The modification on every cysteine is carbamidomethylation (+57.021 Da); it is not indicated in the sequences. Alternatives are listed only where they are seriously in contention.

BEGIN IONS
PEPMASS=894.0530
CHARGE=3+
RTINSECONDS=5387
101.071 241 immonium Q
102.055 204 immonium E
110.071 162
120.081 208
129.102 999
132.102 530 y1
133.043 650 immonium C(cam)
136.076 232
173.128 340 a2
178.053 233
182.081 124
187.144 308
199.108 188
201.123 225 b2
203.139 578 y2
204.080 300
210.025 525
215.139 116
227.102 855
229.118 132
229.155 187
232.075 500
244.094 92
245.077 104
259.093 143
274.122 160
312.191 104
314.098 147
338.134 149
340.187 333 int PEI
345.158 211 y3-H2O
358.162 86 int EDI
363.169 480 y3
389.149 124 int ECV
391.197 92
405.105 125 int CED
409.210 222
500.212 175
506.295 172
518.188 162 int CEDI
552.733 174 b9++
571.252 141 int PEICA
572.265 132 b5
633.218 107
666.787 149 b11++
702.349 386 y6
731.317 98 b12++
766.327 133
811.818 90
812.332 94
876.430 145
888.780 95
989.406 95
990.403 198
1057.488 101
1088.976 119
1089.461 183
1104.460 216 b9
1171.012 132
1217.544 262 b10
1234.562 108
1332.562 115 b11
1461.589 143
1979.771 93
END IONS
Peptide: SLQNEKCEDIDECVEEPEICAL - 90%
Modifications: only the fixed ones | Mass error: +0.8 ppm | Matched intensity: 41% | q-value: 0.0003 | Protein: Fibrillin-1 (FBN1, P35555) | Location: 2005-2026 | Measured neutral mass: 2679.137 Da

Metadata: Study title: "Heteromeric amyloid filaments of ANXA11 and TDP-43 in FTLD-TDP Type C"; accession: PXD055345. This sample is of Homo sapiens origin. Sample conditions: material: prefrontal cortex, sarkosyl-insoluble filament extract; clinical group: FTLD-TDP type C; extract: sarkosyl-insoluble, chymotrypsin digest; fraction: 1. Digestion: chymotrypsin. The measurements used Q Exactive Plus as the mass spectrometer and HCD for fragmentation.